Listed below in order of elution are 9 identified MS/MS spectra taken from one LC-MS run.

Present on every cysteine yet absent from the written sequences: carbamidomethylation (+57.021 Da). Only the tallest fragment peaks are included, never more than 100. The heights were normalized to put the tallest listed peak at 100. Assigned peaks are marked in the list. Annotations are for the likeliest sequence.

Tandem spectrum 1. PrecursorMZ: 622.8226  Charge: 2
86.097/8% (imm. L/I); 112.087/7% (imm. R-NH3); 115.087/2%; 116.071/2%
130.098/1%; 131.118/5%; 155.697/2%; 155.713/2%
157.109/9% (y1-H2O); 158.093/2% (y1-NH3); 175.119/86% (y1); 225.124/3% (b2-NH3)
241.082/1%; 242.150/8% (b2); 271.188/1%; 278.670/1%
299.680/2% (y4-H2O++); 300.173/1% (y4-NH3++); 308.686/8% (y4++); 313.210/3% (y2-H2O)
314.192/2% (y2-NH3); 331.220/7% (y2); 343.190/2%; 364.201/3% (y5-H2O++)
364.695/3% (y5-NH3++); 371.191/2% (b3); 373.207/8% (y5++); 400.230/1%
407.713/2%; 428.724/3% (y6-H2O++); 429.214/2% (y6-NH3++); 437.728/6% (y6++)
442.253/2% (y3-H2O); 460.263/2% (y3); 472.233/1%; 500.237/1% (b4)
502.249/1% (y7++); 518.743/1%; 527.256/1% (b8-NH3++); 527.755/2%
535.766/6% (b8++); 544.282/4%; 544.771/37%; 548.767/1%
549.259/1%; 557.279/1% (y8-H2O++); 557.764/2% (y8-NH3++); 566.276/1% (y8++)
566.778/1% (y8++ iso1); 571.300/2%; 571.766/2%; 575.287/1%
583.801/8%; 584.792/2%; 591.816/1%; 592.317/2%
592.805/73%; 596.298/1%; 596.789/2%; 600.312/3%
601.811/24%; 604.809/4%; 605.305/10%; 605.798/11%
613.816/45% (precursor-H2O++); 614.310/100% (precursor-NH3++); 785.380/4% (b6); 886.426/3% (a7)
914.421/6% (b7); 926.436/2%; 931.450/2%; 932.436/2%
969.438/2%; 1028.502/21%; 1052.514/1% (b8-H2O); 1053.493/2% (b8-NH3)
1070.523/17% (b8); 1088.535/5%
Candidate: LQEEERERR - high, 99%

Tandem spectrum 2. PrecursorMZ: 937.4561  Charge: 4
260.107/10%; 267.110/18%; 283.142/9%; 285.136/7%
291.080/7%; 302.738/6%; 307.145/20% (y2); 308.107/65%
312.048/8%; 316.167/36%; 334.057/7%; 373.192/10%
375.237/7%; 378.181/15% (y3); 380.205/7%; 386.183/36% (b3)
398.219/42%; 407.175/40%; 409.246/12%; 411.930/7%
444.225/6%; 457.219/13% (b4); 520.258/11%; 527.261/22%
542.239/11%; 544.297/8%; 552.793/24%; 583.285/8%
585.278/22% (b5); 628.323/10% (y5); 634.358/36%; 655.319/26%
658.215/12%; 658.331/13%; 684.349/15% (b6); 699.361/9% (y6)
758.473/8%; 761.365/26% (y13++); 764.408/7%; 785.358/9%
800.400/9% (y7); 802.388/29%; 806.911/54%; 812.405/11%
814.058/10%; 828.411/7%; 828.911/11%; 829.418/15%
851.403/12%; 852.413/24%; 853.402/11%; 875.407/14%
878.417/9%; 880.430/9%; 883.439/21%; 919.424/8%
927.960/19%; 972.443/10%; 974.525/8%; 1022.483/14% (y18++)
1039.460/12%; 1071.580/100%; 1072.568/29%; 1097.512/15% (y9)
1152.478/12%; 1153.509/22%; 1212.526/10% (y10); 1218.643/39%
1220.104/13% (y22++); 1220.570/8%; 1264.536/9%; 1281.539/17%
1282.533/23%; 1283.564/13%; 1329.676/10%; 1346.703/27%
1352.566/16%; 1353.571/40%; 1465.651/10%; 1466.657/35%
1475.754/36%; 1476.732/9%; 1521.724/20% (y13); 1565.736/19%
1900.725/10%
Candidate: TFHAQVIIM(ox)NHPGQISNGYTPVLDCHTAHIACK - fairly high, 90%

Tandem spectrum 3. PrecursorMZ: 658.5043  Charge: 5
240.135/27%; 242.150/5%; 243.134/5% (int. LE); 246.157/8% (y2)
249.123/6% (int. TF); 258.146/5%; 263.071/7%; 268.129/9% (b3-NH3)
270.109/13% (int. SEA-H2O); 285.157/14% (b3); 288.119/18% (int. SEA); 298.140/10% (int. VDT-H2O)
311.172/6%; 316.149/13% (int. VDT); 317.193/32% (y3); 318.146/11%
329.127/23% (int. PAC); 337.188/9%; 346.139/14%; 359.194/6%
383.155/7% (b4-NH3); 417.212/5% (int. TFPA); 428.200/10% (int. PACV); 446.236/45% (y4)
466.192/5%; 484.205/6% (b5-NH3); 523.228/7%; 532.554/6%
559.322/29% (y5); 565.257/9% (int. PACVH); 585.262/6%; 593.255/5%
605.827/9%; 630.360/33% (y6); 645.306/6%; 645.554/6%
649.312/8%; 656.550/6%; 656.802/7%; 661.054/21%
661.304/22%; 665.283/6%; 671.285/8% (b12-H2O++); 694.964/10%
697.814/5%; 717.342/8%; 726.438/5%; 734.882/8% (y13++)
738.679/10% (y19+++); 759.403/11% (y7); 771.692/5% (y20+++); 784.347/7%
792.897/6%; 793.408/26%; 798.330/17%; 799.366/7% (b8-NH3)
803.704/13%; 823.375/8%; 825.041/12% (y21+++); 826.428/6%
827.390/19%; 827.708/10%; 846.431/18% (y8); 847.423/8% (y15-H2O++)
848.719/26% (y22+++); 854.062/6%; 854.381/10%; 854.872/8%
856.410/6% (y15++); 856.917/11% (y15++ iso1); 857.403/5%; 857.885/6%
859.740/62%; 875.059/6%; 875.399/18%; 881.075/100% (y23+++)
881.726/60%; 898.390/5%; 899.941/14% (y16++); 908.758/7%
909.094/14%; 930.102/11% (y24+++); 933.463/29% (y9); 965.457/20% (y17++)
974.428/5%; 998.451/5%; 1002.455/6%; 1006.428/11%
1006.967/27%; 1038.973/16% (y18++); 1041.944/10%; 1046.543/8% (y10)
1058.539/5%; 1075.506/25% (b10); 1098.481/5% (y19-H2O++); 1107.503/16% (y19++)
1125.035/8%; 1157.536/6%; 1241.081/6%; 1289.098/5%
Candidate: ANVDTFPACVHM(ox)MSNEREHLSSEALEAAR - fairly high, 90%; else ANVDTFPACVHMM(ox)SNEREHLSSEALEAAR - very low, 10%
Positional isomers that this scan does not fully resolve.

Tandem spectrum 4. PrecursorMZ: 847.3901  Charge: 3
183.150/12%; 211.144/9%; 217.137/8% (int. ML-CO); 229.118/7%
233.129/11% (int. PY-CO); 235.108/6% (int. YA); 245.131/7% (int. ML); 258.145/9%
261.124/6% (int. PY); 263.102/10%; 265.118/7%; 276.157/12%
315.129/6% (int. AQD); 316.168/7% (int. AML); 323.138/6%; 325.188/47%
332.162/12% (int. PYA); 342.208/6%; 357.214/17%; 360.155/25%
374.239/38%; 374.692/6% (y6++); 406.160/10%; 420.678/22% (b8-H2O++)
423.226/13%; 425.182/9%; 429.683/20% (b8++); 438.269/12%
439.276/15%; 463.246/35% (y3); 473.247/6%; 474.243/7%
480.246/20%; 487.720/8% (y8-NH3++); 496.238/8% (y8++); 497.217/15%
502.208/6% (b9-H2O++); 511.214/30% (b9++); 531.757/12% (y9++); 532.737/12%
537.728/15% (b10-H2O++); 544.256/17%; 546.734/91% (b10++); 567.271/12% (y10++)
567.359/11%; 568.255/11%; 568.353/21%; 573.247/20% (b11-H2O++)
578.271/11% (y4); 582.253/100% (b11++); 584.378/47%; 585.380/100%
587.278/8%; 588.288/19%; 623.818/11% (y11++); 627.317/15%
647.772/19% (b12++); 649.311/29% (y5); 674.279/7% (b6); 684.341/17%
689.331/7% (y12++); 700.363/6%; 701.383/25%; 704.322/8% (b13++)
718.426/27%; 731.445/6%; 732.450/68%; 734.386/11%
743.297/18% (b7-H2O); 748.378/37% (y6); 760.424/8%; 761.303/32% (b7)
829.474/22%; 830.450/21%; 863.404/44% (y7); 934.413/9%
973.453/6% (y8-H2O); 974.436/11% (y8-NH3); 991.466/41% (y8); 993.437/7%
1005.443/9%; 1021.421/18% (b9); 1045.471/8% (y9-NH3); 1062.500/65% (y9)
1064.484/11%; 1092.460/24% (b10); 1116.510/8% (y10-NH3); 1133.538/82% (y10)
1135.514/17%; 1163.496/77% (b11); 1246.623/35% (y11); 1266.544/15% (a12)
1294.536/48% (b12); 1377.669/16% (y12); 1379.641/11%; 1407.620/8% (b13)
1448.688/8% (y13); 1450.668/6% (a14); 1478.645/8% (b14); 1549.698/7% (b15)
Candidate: ADRDESSPYAAMLAAQDVADRCK - high, 99%

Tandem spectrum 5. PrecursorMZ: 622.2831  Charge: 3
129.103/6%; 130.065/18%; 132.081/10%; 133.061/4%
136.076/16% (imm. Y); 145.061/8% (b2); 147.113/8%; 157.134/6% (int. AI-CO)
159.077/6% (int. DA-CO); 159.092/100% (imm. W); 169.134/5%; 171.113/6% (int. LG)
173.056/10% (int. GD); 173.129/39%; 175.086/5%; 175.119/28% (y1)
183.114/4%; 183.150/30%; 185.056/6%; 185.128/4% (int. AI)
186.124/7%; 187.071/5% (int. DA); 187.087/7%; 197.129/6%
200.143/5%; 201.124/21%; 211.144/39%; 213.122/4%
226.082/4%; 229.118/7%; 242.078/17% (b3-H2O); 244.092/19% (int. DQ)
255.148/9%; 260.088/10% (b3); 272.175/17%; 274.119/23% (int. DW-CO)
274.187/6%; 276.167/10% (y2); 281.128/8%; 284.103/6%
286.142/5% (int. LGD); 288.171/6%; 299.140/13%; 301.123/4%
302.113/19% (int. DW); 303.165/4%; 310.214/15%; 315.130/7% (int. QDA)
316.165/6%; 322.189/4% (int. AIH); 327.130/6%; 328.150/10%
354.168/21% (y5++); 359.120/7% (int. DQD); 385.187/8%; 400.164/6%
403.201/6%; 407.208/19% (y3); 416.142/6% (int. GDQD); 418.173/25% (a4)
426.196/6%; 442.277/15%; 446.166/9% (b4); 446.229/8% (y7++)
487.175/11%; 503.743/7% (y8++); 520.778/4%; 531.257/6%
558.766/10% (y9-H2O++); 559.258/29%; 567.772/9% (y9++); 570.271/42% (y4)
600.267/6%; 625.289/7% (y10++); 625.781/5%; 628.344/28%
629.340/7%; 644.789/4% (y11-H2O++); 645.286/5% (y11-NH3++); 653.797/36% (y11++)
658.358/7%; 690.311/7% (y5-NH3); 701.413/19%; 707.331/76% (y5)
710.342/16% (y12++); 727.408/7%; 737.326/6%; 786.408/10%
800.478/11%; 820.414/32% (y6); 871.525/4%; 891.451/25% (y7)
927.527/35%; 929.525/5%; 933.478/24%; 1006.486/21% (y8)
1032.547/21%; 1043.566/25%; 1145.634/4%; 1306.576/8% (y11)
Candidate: GSDWLGDQDAIHYMTR - high, 99%

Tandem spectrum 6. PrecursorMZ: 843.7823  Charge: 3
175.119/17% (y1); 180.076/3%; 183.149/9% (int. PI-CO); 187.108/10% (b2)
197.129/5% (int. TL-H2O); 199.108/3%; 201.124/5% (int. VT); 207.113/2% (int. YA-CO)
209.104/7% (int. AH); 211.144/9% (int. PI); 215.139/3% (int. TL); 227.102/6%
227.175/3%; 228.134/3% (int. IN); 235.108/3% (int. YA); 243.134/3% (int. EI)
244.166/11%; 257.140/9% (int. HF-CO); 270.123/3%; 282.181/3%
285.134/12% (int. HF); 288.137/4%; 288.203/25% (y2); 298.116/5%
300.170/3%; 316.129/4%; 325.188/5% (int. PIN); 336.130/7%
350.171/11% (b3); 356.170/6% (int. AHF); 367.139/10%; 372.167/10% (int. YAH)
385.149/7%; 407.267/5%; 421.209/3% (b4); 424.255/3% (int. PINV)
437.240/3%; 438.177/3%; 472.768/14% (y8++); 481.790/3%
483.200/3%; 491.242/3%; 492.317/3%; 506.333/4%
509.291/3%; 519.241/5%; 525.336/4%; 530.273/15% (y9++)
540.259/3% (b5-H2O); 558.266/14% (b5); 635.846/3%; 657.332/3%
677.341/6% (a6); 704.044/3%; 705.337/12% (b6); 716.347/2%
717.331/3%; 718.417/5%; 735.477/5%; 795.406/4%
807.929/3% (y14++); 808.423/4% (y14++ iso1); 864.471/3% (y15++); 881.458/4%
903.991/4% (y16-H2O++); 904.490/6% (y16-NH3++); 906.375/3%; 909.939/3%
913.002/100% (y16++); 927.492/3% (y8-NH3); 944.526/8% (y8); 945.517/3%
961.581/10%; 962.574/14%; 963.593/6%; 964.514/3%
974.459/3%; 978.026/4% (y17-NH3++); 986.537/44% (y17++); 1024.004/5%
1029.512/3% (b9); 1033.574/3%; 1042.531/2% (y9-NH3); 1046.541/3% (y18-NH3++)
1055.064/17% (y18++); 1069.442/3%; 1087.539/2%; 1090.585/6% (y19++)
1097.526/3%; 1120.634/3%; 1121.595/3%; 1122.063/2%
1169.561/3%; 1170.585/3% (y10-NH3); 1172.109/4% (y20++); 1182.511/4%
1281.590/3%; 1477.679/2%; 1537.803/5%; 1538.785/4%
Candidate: SVYAHFPINVTLQDGNRTVEIR - high, 99%

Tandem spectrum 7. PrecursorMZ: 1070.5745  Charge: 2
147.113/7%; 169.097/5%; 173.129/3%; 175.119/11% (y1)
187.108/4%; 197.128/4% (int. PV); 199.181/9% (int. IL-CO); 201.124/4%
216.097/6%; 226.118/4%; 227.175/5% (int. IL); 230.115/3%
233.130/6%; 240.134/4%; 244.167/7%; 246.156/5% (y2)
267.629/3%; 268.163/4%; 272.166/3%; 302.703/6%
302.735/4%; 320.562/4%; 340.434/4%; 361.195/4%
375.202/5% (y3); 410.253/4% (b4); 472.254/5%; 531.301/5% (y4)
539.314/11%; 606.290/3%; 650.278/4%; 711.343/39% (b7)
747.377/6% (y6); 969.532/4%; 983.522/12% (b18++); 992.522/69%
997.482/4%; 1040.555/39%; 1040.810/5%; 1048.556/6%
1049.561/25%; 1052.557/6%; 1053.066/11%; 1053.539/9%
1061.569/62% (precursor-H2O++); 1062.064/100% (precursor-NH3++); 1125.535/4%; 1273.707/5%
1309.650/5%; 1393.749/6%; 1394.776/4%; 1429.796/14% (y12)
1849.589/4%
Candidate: GPVREGDILTLLESEREAR - fairly high, 90%

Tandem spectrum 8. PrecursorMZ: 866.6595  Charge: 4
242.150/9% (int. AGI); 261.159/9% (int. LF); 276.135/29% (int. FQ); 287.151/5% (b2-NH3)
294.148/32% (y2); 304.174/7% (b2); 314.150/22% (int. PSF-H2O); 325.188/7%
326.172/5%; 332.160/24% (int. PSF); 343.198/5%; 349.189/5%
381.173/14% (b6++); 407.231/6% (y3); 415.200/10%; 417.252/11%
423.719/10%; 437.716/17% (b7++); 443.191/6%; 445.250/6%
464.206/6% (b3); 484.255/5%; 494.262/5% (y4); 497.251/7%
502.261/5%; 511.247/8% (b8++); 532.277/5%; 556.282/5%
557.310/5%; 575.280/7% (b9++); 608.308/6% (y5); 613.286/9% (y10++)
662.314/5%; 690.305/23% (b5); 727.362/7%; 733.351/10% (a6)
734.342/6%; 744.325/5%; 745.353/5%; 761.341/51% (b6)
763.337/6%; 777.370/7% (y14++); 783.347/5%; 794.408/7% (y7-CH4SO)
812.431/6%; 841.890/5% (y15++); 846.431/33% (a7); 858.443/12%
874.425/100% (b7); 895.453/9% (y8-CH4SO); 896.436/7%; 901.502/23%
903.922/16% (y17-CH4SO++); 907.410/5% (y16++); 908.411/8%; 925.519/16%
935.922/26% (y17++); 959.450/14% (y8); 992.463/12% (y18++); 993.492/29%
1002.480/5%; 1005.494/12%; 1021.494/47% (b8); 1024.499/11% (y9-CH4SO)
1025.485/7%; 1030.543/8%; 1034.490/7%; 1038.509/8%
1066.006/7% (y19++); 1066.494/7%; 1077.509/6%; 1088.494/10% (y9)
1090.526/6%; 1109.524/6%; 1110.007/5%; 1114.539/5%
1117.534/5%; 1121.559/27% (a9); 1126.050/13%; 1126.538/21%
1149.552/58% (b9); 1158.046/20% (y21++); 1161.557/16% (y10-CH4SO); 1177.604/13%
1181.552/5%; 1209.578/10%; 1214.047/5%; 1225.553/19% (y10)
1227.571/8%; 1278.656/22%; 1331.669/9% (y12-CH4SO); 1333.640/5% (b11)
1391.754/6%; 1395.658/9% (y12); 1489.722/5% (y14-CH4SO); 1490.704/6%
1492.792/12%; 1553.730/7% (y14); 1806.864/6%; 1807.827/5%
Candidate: FRCPEALFQPSFLGMESAGIHETSYNSIM(ox)K - high, 99%

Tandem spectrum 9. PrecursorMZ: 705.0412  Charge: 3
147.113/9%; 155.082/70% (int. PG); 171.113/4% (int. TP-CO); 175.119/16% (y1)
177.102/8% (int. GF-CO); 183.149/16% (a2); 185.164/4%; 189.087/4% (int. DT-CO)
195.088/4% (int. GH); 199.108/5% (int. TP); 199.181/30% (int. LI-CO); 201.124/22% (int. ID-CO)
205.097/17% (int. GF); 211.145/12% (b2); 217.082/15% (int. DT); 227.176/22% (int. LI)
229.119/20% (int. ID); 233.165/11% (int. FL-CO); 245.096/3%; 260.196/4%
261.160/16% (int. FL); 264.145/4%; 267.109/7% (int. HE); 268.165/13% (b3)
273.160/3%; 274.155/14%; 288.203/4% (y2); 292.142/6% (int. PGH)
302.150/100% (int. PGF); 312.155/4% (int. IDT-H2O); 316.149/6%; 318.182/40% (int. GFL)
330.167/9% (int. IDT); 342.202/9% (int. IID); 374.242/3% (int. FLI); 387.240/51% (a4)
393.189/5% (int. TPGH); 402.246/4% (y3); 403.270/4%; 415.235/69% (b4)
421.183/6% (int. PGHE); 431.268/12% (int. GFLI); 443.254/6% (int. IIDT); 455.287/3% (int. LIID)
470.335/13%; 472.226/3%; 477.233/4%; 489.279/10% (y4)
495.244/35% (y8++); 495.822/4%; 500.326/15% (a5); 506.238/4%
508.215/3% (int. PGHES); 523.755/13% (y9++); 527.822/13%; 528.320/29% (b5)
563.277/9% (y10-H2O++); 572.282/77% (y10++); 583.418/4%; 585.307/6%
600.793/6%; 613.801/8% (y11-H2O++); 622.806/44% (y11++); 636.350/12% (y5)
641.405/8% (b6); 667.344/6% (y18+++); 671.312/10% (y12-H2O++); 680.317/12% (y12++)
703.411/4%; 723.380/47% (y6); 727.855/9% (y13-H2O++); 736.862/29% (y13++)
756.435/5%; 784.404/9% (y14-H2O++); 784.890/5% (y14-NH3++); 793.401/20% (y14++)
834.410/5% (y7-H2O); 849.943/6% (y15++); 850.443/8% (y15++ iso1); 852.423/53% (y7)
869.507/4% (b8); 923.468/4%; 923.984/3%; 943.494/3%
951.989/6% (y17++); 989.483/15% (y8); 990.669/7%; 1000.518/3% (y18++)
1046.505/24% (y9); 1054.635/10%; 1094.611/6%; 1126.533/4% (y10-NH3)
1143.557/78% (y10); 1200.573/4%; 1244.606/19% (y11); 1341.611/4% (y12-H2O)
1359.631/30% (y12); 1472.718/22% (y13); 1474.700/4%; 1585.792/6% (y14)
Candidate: IPGFLIIDTPGHESFSNLR - high, 99%

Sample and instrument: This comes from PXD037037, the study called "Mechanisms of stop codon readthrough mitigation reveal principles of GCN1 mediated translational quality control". Organisms in this study: Caenorhabditis elegans and Homo sapiens. The digest was prepared with trypsin. Tandem mass spectra were obtained on Q Exactive HF by means of HCD fragmentation.